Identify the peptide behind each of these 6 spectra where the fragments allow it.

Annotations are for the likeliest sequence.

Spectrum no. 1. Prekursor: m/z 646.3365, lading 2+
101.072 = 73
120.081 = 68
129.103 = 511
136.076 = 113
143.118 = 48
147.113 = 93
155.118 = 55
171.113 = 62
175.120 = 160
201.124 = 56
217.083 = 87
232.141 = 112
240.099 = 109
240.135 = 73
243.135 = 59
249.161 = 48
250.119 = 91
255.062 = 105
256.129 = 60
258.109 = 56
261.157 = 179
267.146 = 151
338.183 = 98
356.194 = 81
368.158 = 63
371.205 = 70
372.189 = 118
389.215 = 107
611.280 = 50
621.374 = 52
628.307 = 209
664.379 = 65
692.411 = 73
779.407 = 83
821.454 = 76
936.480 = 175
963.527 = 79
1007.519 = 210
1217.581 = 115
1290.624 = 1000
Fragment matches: 1007.519 -> y9 | 936.480 -> y8 | 175.120 -> y1 | 267.146 -> b2-H2O | 136.076 -> imm Y | 232.141 -> y2 | 338.183 -> b3-H2O | 356.194 -> b3 | 821.454 -> y7 | 101.072 -> imm Q | 692.411 -> y6 | 621.374 -> y5
Rank 1: [+27.9949]-QKADEAYLIGR, probability 0.90
Precursor error: +1.3 ppm | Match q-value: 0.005

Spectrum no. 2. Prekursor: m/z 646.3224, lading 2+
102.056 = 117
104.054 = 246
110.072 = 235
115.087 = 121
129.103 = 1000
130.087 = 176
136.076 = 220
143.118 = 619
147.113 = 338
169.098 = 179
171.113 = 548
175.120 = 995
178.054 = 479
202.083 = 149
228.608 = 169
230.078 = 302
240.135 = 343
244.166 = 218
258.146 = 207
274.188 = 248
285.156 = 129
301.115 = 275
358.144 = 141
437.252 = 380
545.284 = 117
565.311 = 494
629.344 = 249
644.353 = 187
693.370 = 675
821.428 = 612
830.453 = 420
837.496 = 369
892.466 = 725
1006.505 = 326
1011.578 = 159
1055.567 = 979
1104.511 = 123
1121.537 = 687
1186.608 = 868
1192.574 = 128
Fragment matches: 175.120 -> y1 | 892.466 -> y7 | 1121.537 -> y9 | 693.370 -> y5 | 143.118 -> a2 | 821.428 -> y6 | 171.113 -> b2 | 565.311 -> y4 | 437.252 -> y3 | 1006.505 -> y8 | 230.078 -> internal-N[+0.9840]N | 301.115 -> internal-AN[+0.9840]N | 274.188 -> y2 | 136.076 -> imm Y | 258.146 -> a3 | 202.083 -> internal-N[+0.9840]N-CO | 1192.574 -> y10 | 1104.511 -> y9-NH3
Rank 1: VAN[+0.9840]NAQQQYVR, probability 0.75; VANN[+0.9840]AQQQYVR, probability 0.25

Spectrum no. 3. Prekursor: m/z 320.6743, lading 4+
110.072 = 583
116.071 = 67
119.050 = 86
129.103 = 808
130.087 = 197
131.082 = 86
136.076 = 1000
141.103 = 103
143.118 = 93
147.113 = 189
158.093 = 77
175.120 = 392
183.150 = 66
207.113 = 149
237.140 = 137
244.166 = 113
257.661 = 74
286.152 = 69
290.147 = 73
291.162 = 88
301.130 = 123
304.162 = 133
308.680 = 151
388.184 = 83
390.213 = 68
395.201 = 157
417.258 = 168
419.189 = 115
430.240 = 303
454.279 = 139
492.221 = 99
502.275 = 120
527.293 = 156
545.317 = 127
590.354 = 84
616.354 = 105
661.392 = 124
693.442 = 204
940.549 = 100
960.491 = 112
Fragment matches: 136.076 -> imm Y | 175.120 -> y1 | 417.258 -> y3 | 308.680 -> y5(2+) | 545.317 -> y4 | 616.354 -> y5 | 388.184 -> b4 | 158.093 -> y1-NH3 | 390.213 -> y6(2+)
Rank 1: GKDSLYAQGK[+57.0215]R, probability 0.75

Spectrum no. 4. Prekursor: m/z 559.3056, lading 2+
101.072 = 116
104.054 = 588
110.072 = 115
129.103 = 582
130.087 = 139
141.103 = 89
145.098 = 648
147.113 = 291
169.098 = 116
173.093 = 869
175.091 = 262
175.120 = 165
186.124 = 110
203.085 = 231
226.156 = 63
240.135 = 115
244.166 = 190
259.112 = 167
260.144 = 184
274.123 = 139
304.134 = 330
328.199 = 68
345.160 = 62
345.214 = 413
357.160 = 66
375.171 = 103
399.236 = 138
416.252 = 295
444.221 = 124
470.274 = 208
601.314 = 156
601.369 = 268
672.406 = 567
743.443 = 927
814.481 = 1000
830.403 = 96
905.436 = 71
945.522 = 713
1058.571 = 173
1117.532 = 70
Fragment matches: 814.481 -> y8 | 743.443 -> y7 | 173.093 -> b2 | 945.522 -> y9 | 145.098 -> a2 | 104.054 -> imm M | 129.103 -> y1-H2O | 672.406 -> y6 | 345.214 -> y3 | 304.134 -> b3 | 416.252 -> y4 | 147.113 -> y1 | 601.369 -> y5 | 175.091 -> internal-AM-CO | 203.085 -> internal-AM | 130.087 -> y1-NH3 | 274.123 -> internal-AMA | 399.236 -> internal-AAAK[+57.0215] | 169.098 -> internal-AP | 375.171 -> b4 | 141.103 -> internal-AP-CO | 328.199 -> internal-AAK[+57.0215] | 357.160 -> b4-H2O | 345.160 -> internal-AMAA
Rank 1: TAMAAAK[+57.0215]APTK, probability 0.90
Precursor error: +0.5 ppm | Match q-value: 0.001

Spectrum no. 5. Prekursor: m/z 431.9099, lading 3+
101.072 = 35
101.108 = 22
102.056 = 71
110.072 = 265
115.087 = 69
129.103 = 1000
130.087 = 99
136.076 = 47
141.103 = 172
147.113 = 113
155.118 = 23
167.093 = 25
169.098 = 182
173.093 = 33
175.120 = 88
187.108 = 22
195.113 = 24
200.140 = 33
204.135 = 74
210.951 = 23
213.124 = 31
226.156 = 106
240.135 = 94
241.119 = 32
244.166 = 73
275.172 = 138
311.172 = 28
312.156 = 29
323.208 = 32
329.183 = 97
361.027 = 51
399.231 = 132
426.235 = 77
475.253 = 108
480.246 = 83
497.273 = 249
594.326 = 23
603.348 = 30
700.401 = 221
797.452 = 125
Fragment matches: 129.103 -> y1-H2O | 497.273 -> b5 | 700.401 -> y6 | 399.231 -> y7(2+) | 797.452 -> y7 | 147.113 -> y1 | 475.253 -> y4 | 130.087 -> y1-NH3 | 329.183 -> b3 | 240.135 -> b2-H2O | 480.246 -> b5-NH3 | 426.235 -> b4 | 102.056 -> imm E | 200.140 -> y2-H2O | 241.119 -> b2-NH3 | 323.208 -> internal-PPK | 603.348 -> y5 | 312.156 -> b3-NH3 | 311.172 -> b3-H2O | 594.326 -> b6 | 101.108 -> a1
Rank 1: KEAPAPPKAE[+57.0215]AK, probability 0.35; KEAPAPPKAEAK[+57.0215], probability 0.35

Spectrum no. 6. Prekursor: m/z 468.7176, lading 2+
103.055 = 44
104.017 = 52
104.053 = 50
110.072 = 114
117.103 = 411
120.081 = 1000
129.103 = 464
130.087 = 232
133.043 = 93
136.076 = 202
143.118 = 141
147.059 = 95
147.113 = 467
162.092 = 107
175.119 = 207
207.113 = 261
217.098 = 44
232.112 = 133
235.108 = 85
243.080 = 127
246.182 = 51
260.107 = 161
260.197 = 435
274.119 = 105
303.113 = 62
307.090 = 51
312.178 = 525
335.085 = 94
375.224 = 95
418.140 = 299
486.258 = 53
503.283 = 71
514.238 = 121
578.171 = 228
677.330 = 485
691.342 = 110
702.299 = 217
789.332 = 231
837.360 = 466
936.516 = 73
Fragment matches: 677.330 -> y5 | 147.113 -> y1 | 837.360 -> y6 | 129.103 -> y1-H2O | 260.197 -> y2 | 418.140 -> internal-C[+71.0371]QD | 130.087 -> y1-NH3 | 578.171 -> internal-C[+57.0215]C[+71.0371]QD | 260.107 -> b2 | 232.112 -> a2 | 375.224 -> y3 | 133.043 -> imm C(cam) | 503.283 -> y4 | 486.258 -> y4-NH3
Rank 1: VC[+57.0215]C[+71.0371]QDIK, probability 0.90
Precursor error: +0.2 ppm | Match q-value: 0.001

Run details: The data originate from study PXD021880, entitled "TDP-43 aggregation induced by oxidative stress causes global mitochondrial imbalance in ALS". Sample organism: Mus musculus. The peptides come from proteins digested with trypsin. Acquired on Q Exactive HF. Peaks come from MaxQuant's processed lists, in which most multiply charged fragments are given as 1+.